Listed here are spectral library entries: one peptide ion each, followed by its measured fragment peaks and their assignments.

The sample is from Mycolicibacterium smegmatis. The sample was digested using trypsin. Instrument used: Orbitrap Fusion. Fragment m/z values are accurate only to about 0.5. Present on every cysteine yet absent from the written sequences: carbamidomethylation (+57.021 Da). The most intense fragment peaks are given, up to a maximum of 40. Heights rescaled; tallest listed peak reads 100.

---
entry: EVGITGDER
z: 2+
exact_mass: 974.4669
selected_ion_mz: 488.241
peak_mz: [129.12, 130.11, 131.23, 143.12, 147.14, 155.07, 158.09, 159.06, 166.12, 173.11, 175.14, 183.11, 185.19, 187.16, 199.14, 201.15, 209.12, 211.17, 229.19, 232.21, 254.28, 286.12, 304.20, 353.21, 358.25, 375.50, 393.68, 456.44, 458.69, 470.22, 471.37, 476.20, 577.30, 578.21, 643.47, 644.35, 708.38, 729.43, 747.40, 748.33]
int: [45, 29, 12, 46, 20, 11, 16, 11, 19, 21, 68, 39, 17, 14, 12, 100, 12, 24, 15, 11, 11, 15, 82, 20, 11, 15, 12, 11, 26, 19, 17, 19, 92, 14, 12, 11, 12, 21, 72, 21]
ion: [null, null, null, null, null, null, "y1-NH3", null, null, null, "y1", null, null, null, null, "a2", null, "b2-H2O", "b2", null, null, "b3", "y2", null, null, null, null, null, null, null, null, "y4", "y5", "y5 13C", null, null, null, null, "y7", "y7 13C"]
Conf.: very high